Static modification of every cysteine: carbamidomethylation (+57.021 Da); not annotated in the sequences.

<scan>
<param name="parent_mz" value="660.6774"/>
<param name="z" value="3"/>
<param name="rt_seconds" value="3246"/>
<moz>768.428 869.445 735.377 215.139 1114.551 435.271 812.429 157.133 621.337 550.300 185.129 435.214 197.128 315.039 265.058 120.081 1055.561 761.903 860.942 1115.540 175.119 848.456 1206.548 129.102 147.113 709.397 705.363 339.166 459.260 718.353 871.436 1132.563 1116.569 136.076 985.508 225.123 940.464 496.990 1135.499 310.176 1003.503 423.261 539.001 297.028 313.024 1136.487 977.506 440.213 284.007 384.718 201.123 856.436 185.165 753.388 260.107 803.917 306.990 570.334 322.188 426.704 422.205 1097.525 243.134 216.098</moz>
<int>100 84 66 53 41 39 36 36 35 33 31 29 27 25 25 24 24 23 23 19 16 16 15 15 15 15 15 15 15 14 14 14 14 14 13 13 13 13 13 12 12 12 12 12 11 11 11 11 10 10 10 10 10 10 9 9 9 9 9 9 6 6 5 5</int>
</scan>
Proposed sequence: [Acetyl]-SITRARFEELNADLFR
Assignment confidence: good
Other contenders: none
Elemental formula: C87H138N26O27 | Share of listed intensity explained: 32% | Cleavages seen: 10 of 15 | Neutral mass: 1979.010 Da
Fragment matches:
ion	m/z
y1	175.119
y2	322.188
y3	435.271
y4	550.300
y5	621.337
y6	735.377
y7	848.456
y8	977.506
y11^2	705.363
b2	243.134
b9	1132.563
y6-17	718.353
y14-17^2	860.942
b2-18	225.123
b9-17	1115.540
a2	215.139
imm F	120.081

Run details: The sample is from Homo sapiens. Fragmentation used: HCD.